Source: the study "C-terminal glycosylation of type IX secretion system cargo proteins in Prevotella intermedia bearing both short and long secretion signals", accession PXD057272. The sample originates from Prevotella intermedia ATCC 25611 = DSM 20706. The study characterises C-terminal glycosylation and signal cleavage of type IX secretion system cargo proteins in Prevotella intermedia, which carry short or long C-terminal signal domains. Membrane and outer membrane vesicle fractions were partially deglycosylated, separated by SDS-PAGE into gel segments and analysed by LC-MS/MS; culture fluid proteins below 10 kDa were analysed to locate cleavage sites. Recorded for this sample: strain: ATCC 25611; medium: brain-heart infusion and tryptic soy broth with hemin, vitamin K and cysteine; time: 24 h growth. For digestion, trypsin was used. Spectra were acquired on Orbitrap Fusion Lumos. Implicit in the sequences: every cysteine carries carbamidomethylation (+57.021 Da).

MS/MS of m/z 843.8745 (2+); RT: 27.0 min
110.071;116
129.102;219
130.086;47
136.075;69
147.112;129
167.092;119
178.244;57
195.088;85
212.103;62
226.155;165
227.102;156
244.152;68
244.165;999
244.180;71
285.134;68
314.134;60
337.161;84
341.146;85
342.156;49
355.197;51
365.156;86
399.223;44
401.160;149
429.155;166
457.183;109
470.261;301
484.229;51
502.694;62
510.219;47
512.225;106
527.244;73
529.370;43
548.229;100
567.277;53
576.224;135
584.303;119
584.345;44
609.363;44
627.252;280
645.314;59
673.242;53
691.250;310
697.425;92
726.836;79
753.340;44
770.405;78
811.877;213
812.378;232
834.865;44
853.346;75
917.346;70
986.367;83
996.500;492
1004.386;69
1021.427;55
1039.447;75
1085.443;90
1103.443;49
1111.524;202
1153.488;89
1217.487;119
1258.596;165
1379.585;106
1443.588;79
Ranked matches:
1. SM(+15.99)GHFDPESVNPEPK, probability 95%
Calculated mass: 1685.7355 Da
Error: -0.6 ppm
Explained intensity: 89%
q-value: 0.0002
Precursor neutral mass: 1685.734 Da
Labelled peaks:
244.165 y2
996.500 y9
691.250 b6
470.261 y4
627.252 b6-CH4SO
812.378 precursor-CH4SO^2 iso1
129.102 y1-H2O
811.877 precursor-CH4SO^2
1111.524 y10
429.155 b4
1258.596 y11
226.155 y2-H2O
227.102 int PE
401.160 a4
576.224 b5
147.112 y1
1217.487 b11
584.303 y5
167.092 int GH-CO
110.071 imm(H)
457.183 int GHFD
1379.585 b13-CH4SO
512.225 b5-CH4SO
548.229 a5
1085.443 b10-H2O
1153.488 b11-CH4SO
365.156 b4-CH4SO
195.088 int GH
341.146 int NPE
986.367 b9-H2O
726.836 y13^2
1443.588 b13
770.405 y7
1039.447 b10-CH4SO
853.346 b8-CH4SO
527.244 int PESVN
917.346 b8
1004.386 b9
285.134 int HF
212.103 int NP
502.694 b9^2
314.134 int PES
673.242 b6-H2O
567.277 y5-NH3
355.197 y3-H2O
342.156 int GHF
1103.443 b10
130.086 y1-NH3
834.865 precursor-H2O^2